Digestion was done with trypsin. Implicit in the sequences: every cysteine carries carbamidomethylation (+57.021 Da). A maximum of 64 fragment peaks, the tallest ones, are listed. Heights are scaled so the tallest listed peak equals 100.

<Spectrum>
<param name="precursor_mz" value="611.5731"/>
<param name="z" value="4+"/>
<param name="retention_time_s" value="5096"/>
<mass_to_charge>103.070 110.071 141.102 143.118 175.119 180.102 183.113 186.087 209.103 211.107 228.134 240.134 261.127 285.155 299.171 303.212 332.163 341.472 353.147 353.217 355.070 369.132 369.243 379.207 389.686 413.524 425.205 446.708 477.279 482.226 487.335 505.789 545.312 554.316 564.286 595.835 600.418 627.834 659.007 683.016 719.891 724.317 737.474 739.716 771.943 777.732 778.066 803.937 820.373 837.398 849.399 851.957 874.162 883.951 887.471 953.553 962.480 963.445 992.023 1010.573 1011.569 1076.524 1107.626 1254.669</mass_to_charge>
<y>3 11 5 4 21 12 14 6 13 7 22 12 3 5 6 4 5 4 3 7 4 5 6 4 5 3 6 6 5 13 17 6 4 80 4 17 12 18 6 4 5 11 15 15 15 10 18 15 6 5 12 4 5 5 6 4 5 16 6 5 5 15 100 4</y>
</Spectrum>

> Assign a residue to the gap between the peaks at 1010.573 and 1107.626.
The step is 97.053; proline (P) has residue mass 97.053 and matches it.

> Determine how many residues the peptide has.
The peptide is 23 residues long.

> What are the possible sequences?
INAVAHACPAALM[Oxidation]PGSEHLALKR, 99%

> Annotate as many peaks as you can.
- y1, 175.119
- y2, 303.212
- y4, 487.335
- y5, 600.418
- y6, 737.474
- y6^2, 369.243
- y8, 953.553
- y8^2, 477.279
- y9, 1010.573
- y9^2, 505.789
- y10, 1107.626
- y10^2, 554.316
- y11, 1254.669
- y11^2, 627.834
- y13^2, 719.891
- y15^2, 803.937
- y16^2, 883.951
- y18^3, 659.007
- b2, 228.134
- b3, 299.171
- b8, 837.398
- b11, 1076.524
- y10-H2O^2, 545.312
- y11-CH4SO^2, 595.835
- y15-CH4SO^2, 771.943
- y16-CH4SO^2, 851.957
- b2-NH3, 211.107
- b8-NH3, 820.373
- internal NA, 186.087
- internal AH, 209.103
- internal PAA, 240.134
- internal LM[Oxidation], 261.127
- internal NAV, 285.155
- internal ALM[Oxidation], 332.163
- internal PAAL, 353.217
- internal HAC, 369.132
- internal AVAH, 379.207
- immonium H, 110.071
- y9 M+1, 1011.569

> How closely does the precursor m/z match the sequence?
We calculate m/z 611.5729, so the error is +0.4 ppm.

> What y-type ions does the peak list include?
y1, y2, y4, y5, y6, y8, y9, y10, y11, y13, y15, y16 and y18.